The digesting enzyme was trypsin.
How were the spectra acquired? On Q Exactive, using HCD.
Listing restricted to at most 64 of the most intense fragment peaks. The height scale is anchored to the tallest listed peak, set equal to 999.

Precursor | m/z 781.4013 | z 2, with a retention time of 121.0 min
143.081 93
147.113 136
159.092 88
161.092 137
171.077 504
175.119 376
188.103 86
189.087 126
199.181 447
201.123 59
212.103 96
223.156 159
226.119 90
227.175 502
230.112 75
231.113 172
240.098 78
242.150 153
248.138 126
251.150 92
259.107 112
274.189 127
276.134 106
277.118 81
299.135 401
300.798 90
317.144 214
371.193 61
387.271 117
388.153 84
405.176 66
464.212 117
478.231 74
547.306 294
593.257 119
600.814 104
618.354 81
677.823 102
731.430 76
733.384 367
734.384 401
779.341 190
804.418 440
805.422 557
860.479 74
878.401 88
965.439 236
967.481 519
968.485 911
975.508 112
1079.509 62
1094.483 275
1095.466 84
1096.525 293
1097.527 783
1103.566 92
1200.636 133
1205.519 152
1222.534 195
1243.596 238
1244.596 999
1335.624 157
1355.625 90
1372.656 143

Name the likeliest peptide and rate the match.
LLIQESVWDEAMK 0.99

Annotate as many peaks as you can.
b2+ 227.175
a2+ 199.181
y9+ 1094.483
y8+ 965.439
y10+ 1222.534
y6+ 779.341
y11+ 1335.624
y10-NH3+ 1205.519
y1+ 147.113
y5+ 593.257
immonium W 159.092
y7+ 878.401
y4+ 478.231
Probable co-eluting peptide: STQFEYAWC[+57.0215]LVR (2+, m/z 780.37): y1+ 175.119, b2+ 189.087, y2+ 274.189, b3+ 317.144, y3+ 387.271, b4+ 464.212, y4+ 547.306, y5+ 733.384, y6+ 804.418, y7+ 967.481, y8+ 1096.525, y9+ 1243.596